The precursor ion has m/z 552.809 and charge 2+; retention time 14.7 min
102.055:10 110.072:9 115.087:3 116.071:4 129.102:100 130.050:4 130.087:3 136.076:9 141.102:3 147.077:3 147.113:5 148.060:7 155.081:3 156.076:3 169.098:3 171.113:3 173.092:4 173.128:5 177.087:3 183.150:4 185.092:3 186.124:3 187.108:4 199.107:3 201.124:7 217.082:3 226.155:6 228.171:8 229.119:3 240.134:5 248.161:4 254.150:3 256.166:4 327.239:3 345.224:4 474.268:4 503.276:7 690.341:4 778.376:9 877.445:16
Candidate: VKVGNEMVTK
Probability correct: 0.99
PTMs: none; Calculated mass: 1103.6009 Da; Neutral mass: 1103.603 Da; Residues whose order the peaks leave open: G4-V8
Assignments:
102.055 10 immonium E
110.072 9 ?
115.087 3 ?
116.071 4 ?
129.102 100 y1-H2O
130.050 4 ?
130.087 3 y1-NH3
136.076 9 ?
141.102 3 ?
147.077 3 ?
147.113 5 y1
148.060 7 ?
155.081 3 ?
156.076 3 ?
169.098 3 ?
171.113 3 ?
173.092 4 ?
173.128 5 ?
177.087 3 ?
183.150 4 ?
185.092 3 ?
186.124 3 ?
187.108 4 ?
199.107 3 ?
201.124 7 ?
217.082 3 ?
226.155 6 ?
228.171 8 b2
229.119 3 ?
240.134 5 ?
248.161 4 y2
254.150 3 ?
256.166 4 ?
327.239 3 b3
345.224 4 ?
474.268 4 ?
503.276 7 y9²⁺
690.341 4 ?
778.376 9 y7
877.445 16 y8

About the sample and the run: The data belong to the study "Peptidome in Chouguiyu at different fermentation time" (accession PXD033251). This one is from Siniperca chuatsi. The study profiles the peptidome of Chouguiyu, a traditional fermented mandarin fish, after 0, 4 and 8 days of fermentation, with three samples per time point. It aims to identify ACE inhibitory peptides, their precursor proteins, and the microbes whose proteases may form them. Conditions of this sample: material: fermented fish (Chouguiyu); treatment: spontaneous fermentation; time: 8 days fermentation; extract: peptide extract (0.01 M HCl, ethanol deproteinised). These are peptides measured without any protease digest. Fragmentation: HCD; instrument: Q Exactive HF.